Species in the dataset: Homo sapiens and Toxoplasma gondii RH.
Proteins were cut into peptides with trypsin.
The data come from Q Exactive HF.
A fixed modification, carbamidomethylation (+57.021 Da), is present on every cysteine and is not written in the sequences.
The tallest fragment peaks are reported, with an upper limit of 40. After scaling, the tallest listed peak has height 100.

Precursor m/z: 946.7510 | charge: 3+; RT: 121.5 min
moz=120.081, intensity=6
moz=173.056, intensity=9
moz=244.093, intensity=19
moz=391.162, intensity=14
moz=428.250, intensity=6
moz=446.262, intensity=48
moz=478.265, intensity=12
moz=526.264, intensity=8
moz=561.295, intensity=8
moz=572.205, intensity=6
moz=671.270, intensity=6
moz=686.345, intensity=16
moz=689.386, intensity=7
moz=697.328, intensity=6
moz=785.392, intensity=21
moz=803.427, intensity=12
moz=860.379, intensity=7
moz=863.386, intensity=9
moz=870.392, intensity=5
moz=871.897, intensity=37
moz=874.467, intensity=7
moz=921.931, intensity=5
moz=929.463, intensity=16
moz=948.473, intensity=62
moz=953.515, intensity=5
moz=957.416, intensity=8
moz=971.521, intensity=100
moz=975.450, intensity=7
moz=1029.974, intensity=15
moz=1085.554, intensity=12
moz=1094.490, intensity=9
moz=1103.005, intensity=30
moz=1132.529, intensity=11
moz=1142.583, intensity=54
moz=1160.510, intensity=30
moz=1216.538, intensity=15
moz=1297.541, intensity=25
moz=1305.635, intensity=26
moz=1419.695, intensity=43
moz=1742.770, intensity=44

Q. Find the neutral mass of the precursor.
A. 2837.231 Da, i.e. (m/z − 1.00728) × 3.

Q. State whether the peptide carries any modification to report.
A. None.

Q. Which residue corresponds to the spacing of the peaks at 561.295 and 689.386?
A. They sit 128.091 apart, and that matches lysine (K) (residue mass 128.095).

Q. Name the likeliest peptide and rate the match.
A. DGAFQDFDTVCYNYGNPANKDPTTK
Estimated confidence: 0.99

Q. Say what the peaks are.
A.
120.081  F immonium
173.056  b2
244.093  b3
391.162  b4
428.250  y4-H2O
446.262  y4
526.264  int PANKD
561.295  y5
689.386  y6
803.427  y7
863.386  y15-NH3++
871.897  y15++
874.467  y8
953.515  y9-H2O
971.521  y9
1085.554  y10
1094.490  y19-NH3++
1103.005  y19++
1142.583  y11
1160.510  y20++
1305.635  y12
1419.695  y13
1742.770  y15

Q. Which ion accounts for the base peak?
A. m/z 971.521 is labelled y9, which refers to the last 9 residues (PANKDPTTK), charge 1+.